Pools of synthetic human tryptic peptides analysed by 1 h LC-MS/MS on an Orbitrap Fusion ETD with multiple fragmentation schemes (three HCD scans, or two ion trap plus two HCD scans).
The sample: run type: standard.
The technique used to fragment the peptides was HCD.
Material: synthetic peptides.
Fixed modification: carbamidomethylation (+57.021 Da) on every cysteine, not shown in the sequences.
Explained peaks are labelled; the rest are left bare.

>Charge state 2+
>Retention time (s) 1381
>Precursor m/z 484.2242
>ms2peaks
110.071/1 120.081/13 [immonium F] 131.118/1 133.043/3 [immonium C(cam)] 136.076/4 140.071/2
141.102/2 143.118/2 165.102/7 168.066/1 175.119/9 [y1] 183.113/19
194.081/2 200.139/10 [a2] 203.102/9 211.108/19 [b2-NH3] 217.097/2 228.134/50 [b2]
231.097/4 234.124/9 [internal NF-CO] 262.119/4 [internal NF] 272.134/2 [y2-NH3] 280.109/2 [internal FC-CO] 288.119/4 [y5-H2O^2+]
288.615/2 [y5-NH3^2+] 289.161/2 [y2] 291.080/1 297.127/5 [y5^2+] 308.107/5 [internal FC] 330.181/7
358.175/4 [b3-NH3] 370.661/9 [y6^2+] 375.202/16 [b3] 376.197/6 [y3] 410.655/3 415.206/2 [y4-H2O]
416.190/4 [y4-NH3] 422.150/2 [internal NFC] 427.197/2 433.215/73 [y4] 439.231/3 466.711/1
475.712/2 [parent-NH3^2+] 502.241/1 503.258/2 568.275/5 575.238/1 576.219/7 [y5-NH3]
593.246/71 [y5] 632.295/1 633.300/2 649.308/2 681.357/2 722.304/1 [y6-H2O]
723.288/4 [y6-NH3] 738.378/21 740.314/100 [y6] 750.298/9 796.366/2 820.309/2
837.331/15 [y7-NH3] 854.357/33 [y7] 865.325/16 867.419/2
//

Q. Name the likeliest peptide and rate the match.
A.
1. LNFCGSNR (prob. 0.99)

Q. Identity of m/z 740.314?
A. m/z 740.314 is y6: the last 6 residues (FCGSNR), charge 1+.

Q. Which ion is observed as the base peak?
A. That peak, m/z 740.314, is y6: the last 6 residues (FCGSNR), charge 1+.

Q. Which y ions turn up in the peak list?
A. y1, y2, y3, y4, y5, y6 and y7.

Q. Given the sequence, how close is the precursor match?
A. Taking 484.2244 as the calculated m/z, the error equals -0.3 ppm.